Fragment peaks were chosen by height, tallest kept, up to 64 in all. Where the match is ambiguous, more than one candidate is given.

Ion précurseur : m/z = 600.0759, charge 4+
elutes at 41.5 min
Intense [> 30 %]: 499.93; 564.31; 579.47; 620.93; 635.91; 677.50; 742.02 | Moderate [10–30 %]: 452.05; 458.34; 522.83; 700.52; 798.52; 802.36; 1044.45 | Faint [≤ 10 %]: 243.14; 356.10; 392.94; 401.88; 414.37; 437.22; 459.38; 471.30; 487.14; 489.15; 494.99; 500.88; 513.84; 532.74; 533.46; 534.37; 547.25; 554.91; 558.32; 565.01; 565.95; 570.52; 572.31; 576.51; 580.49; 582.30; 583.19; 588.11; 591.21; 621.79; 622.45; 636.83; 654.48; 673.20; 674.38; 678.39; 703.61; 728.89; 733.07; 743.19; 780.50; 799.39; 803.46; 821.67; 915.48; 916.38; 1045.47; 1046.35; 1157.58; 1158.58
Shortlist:
#1 [TMT6plex]-TLNDELEIIEGM[Oxidation]K[TMT6plex]FDR: 99%
Modifications: a TMT 6/10/11-plex tag on the N-terminus, oxidation on M12 and a TMT 6/10/11-plex tag on K13; Formula: C99[13C]8H175N23[15N]2O34S; Theoretical neutral mass: 2396.2663 Da; Matched intensity: 83%; Bond coverage: 9 of 15; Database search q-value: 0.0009; Precursor neutral mass: 2396.274 Da; Order taken from the database: T1-N3, M12-R16
Peaks accounted for:
- b5(2+), 401.88
- y8(3+), 414.37
- y9(3+), 452.05
- b6(2+), 458.34
- y5(2+), 471.30
- y6(2+), 499.93
- b7(2+), 522.83
- y11(3+), 532.74
- b3, 558.32
- y7(2+), 564.31
- b8(2+), 579.47
- y8(2+), 620.93
- b9(2+), 635.91
- b4, 673.20
- y9(2+), 677.50
- b10(2+), 700.52
- b11(2+), 728.89
- y10(2+), 742.02
- y11(2+), 798.52
- b5 or b12(2+), 802.36
- b6, 915.48
- b6 13C, 916.38
- b7, 1044.45
- b7 13C, 1045.47
- b8, 1157.58
- b8 13C, 1158.58

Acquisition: The biological source of the sample is Homo sapiens. The enzyme used for digestion was trypsin. Acquisition: CID on Orbitrap Fusion Lumos. MS2 resolution: low (0.5 m/z tolerance).